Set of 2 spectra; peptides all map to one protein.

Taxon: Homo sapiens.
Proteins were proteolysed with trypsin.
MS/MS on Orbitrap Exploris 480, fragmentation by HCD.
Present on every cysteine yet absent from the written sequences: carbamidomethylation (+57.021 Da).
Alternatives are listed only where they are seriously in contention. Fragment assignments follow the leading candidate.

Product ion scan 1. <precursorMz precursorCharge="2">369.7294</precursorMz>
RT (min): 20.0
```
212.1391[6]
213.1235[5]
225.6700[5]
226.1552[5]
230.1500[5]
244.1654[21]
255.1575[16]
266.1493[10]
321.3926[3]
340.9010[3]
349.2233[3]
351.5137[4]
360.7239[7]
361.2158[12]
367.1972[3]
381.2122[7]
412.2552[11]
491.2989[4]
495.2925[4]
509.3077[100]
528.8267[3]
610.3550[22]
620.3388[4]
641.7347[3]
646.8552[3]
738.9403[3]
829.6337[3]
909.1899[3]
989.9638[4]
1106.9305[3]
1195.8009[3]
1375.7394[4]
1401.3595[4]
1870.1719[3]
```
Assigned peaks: 244.1654 (y2), 412.2552 (y4), 509.3077 (y5), 255.1575 (y5^2), 610.3550 (y6), 230.1500 (b2), 495.2925 (b5), 226.1552 (y2-18), 212.1391 (b2-18), 213.1235 (b2-17), 360.7239 (parent-18^2), 361.2158 (parent-17^2), 266.1493 (internal-PPA), 367.1972 (internal-TPPA)
Peptide matches:
- KTPPAPK, probability 0.98

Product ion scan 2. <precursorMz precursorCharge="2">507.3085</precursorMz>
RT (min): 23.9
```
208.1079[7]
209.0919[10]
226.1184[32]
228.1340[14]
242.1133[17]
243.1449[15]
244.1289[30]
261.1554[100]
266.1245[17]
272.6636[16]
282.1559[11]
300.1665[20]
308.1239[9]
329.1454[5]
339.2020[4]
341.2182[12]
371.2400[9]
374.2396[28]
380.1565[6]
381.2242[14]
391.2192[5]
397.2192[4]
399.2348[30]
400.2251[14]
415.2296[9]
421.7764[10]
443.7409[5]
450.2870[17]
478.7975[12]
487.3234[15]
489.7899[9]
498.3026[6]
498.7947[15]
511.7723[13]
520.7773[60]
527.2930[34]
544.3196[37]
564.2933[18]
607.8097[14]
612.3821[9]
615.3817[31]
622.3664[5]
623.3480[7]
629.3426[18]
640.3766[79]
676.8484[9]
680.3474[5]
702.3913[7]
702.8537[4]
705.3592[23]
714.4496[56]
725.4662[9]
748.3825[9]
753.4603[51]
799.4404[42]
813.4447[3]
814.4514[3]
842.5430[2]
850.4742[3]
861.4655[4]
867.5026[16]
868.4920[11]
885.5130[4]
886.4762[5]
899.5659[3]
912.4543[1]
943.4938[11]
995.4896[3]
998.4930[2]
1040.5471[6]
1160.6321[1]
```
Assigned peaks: 261.1554 (y2), 374.2396 (y3), 487.3234 (y4), 615.3817 (y5), 714.4496 (y6), 842.5430 (y7), 421.7764 (y7^2), 899.5659 (y8), 450.2870 (y8^2), 478.7975 (y9^2), 300.1665 (b4), 399.2348 (b5), 527.2930 (b6), 640.3766 (b7), 753.4603 (b8), 867.5026 (b9), 243.1449 (y2-18), 244.1289 (y2-17), 282.1559 (b4-18), 381.2242 (b5-18), 622.3664 (b7-18), 623.3480 (b7-17), 850.4742 (b9-17), 371.2400 (a5), 612.3821 (a7), 725.4662 (a8), 498.3026 (parent-18^2), 498.7947 (parent-17^2), 228.1340 (internal-VQ), 341.2182 (internal-VQI)
Peptide matches:
- GGGKVQIINK, probability 0.99

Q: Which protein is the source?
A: Microtubule-associated protein tau (MAPT, P10636).

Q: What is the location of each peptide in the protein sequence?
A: KTPPAPK (491-497), GGGKVQIINK (588-597).

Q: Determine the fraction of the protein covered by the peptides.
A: Sequence coverage is 2% (17 of 758 residues).